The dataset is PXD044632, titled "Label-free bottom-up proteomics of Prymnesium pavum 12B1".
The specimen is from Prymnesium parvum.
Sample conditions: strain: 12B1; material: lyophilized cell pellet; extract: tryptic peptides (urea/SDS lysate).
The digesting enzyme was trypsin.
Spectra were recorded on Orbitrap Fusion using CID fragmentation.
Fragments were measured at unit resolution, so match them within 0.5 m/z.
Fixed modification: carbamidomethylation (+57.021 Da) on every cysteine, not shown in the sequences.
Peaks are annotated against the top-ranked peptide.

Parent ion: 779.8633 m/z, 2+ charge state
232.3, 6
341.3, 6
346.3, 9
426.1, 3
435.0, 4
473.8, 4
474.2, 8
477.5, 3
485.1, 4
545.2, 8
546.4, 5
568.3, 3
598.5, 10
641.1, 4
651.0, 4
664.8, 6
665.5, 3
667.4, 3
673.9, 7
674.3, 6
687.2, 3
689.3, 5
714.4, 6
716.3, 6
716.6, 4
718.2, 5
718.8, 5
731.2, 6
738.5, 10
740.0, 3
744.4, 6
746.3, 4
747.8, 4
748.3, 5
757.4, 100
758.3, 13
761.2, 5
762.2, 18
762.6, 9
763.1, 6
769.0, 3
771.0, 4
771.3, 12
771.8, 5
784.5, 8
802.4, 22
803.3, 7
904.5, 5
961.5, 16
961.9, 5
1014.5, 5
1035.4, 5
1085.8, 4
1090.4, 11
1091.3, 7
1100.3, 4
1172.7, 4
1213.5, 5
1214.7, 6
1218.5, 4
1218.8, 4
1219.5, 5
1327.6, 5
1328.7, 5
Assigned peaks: 232.3 (y2 +GR), 346.3 (y3 +N), 474.2 (y4 +Q), 545.2 (y5 +A), 757.4 (y7 +PD), 904.5 (y8 +M[+15.9949]), 961.5 (y9 +G), 1090.4 (y10 +E), 1218.5 (y11 +Q), 673.9 (y12^2 +Q), 341.3 (b3 +IVQ), 598.5 (b5 +QE), 802.4 (b7 +GM[+15.9949]), 1014.5 (b9 +PD), 1213.5 (b11 +AQ), 1327.6 (b12 +N), 784.5 (b7-H2O), 771.0 (precursor-H2O^2), 758.3 (y7 isotope), 803.3 (b7 isotope), 1091.3 (y10 isotope)
Peptide matches:
* IVQQEGM[+15.9949]PDAQNGR | confident
Modified residues: oxidation on M7
Molecular formula: C62H103N21O24S
Calculated monoisotopic mass: 1557.7206 Da
Error: -5.5 ppm
Matched intensity: 54%
Backbone bonds with an ion: 10 of 13
Protein: RNA helicase (AB1Y20_015818, A0AB34JYU7)
Position in protein: 443-456
Precursor neutral mass: 1557.712 Da
Residues the ladder does not order: I1-V2, P8-D9, G13-R14